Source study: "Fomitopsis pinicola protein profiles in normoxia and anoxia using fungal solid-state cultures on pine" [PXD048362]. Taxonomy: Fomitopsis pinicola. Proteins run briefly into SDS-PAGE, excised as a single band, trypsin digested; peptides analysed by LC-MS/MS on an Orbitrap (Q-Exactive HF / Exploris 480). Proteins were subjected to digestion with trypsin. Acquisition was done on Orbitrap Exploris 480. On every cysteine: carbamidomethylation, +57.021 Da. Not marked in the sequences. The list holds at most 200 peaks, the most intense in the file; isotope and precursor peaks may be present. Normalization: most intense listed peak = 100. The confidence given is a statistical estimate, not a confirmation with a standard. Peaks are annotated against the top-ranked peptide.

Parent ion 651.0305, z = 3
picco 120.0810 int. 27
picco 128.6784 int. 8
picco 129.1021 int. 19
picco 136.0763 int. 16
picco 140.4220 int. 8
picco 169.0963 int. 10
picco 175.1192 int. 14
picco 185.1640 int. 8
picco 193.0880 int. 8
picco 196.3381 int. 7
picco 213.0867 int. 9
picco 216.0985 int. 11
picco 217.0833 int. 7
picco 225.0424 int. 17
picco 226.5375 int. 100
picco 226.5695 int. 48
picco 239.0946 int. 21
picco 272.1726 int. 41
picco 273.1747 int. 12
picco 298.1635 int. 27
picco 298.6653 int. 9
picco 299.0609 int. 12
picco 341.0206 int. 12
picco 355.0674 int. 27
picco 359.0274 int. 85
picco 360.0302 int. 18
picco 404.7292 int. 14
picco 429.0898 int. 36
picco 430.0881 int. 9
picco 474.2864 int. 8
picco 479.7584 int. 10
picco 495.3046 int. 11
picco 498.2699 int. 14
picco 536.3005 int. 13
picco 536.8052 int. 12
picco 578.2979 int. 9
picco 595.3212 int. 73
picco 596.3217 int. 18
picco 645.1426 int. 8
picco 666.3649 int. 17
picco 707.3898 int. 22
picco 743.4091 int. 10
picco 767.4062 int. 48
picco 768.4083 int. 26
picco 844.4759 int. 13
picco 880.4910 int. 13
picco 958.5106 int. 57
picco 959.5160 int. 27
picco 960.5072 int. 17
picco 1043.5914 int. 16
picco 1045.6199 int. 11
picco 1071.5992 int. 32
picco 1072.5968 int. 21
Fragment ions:
  175.12 y(1) +R
  272.17 y(2) +P
  498.27 y(4) +PE
  595.32 y(5) +P
  298.16 y(5)^2+
  666.36 y(6) +A
  767.41 y(7) +T
  880.49 y(8) +L
  495.30 b(4)
  844.48 b(7) +FTT
  958.51 b(8) +N
  479.76 b(8)^2+
  1071.60 b(9) +L
  536.30 b(9)^2+
  578.30 y(5)-NH3
  169.10 internal AP
  216.10 internal TN
  120.08 imm(F)
  273.17 y(2) M+1
  298.67 y(5)^2+ M+1
  536.81 b(9)^2+ M+1
  596.32 y(5) M+1
  768.41 y(7) M+1
  959.52 b(8) M+1
  1072.60 b(9) M+1
Ranked matches:
* RPQLFTTNLLTAPPEPR (confidence 99%)
PTMs: none; Intensity explained: 49%; Bond coverage: 10 of 16; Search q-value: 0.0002; Observed mass: 1950.070 Da